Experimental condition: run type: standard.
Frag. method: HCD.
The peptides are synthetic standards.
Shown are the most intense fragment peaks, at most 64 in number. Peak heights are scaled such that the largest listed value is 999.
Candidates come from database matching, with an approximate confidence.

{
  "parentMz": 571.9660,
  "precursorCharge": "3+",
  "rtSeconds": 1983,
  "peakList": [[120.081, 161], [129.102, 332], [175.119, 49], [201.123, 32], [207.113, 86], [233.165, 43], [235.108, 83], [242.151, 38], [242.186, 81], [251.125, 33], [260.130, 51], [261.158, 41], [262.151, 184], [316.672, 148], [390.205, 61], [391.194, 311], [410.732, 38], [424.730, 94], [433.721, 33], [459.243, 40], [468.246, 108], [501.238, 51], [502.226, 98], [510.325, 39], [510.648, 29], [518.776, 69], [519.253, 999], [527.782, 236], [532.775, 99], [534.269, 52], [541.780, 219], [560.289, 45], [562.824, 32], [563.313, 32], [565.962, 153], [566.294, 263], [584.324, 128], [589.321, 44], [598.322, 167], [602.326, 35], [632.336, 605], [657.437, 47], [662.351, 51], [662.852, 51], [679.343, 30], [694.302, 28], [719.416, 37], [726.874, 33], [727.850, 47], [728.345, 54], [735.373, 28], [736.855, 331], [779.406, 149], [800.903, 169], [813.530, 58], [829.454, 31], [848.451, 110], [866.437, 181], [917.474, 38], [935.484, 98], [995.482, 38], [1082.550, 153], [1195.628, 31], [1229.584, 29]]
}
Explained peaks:
175.119  y1+ +R
262.151  y2+ +S
391.194  y3+ +E
519.253  y4+ +Q
260.130  y4++
632.336  y5+ +L
316.672  y5++
779.406  y6+ +F
390.205  y6++
866.437  y7+ +S
433.721  y7++
995.482  y8+ +E
1229.584  y10+ +SF
679.343  y11++ +K
736.855  y12++ +D
800.903  y13++ +K
534.269  y13+++
242.186  b2+ +LK
719.416  b6+
848.451  b7+ +E
424.730  b7++
935.484  b8+ +S
468.246  b8++
1082.550  b9+ +F
541.780  b9++
1195.628  b10+ +L
598.322  b10++
662.351  b11++ +Q
726.874  b12++ +E
501.238  y4-H2O+
502.226  y4-NH3+
251.125  y4-H2O++
727.850  y12-H2O++
728.345  y12-NH3++
917.474  b8-H2O+
459.243  b8-H2O++
532.775  b9-H2O++
589.321  b10-H2O++
565.962  precursor-H2O+++
566.294  precursor-NH3+++
207.113  internal-SF-CO
233.165  internal-FL-CO
235.108  internal-SF
242.151  internal-LQ
261.158  internal-FL
120.081  F immonium
662.852  b11++ iso1
Candidates, best first: {"LKDKSFESFLQESR": "99%"}
PTMs: none; Formula: C76H120N20O25; Monoisotopic mass: 1712.8733 Da; Explained intensity: 83%; Backbone bonds with an ion: 12 of 13; Observed mass: 1712.876 Da; Residues the ladder does not order: S5-F6